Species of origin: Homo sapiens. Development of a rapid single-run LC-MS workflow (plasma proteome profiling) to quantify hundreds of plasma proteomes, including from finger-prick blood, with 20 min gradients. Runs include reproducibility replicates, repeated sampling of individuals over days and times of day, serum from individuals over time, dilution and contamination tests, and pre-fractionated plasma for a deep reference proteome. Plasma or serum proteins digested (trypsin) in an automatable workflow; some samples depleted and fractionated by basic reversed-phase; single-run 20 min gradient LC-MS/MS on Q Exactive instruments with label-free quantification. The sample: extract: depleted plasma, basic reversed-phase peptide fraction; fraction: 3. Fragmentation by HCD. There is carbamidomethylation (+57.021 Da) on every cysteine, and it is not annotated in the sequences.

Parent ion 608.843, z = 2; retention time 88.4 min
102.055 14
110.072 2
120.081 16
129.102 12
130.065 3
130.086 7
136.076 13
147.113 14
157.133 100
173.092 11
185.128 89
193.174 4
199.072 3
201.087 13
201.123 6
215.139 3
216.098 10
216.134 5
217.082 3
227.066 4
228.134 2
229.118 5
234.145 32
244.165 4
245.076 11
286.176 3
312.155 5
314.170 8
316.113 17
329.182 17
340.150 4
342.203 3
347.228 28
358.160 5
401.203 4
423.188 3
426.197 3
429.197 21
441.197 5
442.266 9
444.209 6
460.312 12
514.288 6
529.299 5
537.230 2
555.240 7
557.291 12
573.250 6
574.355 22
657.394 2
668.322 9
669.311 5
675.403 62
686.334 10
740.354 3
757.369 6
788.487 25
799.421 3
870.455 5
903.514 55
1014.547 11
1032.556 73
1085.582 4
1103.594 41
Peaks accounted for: 147.113 y1, 234.145 y2, 347.228 y3, 460.312 y4, 574.355 y5, 675.403 y6, 788.487 y7, 903.514 y8, 1032.556 y9, 1103.594 y10, 185.128 b2, 314.170 b3, 429.197 b4, 757.369 b7, 870.455 b8, 129.102 y1-18, 130.086 y1-17, 216.134 y2-18, 657.394 y6-18, 1014.547 y9-18, 1085.582 y10-18, 157.133 a2, 286.176 a3, 401.203 a4, 173.092 internal-AE-28, 201.087 internal-AE, 201.123 internal-LS, 215.139 internal-IT, 216.098 internal-TN, 217.082 internal-ED-28, 227.066 internal-ED-18, 228.134 internal-NI, 229.118 internal-DI, 245.076 internal-ED, 316.113 internal-AED, 329.182 internal-ITN, 340.150 internal-EDI-18, 358.160 internal-EDI, 442.266 internal-ITNI, 444.209 internal-DITN, 102.055 E immonium
What it could be:
1. LAEDITNILSK (confident, 99%)
Molecular formula: C53H93N13O19; Calculated monoisotopic mass: 1215.6711 Da; Species: Homo sapiens; Residues the ladder does not order: none